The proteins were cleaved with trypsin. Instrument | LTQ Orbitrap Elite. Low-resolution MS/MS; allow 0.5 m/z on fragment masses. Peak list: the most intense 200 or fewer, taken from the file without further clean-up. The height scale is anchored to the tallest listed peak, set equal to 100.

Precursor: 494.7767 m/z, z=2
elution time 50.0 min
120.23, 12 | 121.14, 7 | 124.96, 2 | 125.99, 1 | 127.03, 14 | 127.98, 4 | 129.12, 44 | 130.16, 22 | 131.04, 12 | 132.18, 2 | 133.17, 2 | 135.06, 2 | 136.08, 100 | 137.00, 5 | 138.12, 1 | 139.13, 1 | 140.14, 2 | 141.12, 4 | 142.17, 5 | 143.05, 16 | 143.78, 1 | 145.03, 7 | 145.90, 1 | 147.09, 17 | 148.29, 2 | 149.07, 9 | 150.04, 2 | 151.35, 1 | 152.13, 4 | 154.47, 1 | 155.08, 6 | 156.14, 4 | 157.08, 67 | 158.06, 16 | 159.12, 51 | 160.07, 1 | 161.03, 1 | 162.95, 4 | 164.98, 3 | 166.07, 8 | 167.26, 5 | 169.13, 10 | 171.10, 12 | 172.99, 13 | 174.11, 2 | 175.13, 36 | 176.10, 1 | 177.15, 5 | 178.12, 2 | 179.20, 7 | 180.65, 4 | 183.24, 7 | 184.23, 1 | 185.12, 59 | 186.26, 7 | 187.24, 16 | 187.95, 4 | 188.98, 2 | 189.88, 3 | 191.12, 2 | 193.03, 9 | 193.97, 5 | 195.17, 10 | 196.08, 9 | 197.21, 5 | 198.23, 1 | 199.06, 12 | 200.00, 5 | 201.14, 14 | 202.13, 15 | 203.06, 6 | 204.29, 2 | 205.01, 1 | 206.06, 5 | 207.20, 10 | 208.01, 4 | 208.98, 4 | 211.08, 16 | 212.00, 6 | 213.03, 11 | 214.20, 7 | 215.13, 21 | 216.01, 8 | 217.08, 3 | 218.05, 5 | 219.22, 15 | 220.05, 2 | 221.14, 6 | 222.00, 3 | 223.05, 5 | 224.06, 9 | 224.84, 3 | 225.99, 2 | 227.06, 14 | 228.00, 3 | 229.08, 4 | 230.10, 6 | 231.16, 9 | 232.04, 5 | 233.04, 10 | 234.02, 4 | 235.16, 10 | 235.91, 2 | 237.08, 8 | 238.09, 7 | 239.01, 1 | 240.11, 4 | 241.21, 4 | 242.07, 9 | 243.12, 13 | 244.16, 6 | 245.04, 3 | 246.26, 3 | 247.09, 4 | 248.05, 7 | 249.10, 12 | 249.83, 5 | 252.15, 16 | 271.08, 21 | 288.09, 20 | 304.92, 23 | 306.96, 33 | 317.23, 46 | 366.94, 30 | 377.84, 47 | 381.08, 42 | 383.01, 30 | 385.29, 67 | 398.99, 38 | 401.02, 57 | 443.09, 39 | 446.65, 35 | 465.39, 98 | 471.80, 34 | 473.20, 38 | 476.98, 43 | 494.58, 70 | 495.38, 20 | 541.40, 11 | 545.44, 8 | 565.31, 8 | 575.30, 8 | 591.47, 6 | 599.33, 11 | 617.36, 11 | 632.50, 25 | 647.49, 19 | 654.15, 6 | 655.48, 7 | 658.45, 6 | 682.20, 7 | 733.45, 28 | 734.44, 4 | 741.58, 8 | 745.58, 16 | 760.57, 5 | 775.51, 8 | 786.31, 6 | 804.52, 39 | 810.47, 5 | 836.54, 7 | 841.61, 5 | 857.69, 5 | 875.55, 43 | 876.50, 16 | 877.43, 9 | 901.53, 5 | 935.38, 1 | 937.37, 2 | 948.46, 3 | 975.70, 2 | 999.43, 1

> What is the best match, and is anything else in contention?
IAATWEGIK (near certain, 99%)

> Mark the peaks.
y1-H2O 129.12; y1 147.09; a2 157.08; immonium W 159.12; b2 185.12; y3 317.23; y5 632.50; y6 733.45; y6 iso1 734.44; y7 804.52; y8 875.55; y8 iso1 876.50

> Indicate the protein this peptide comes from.
Transaldolase (FOXG_03074, J9MJK9), residues 134 to 142.

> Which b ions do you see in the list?
b2.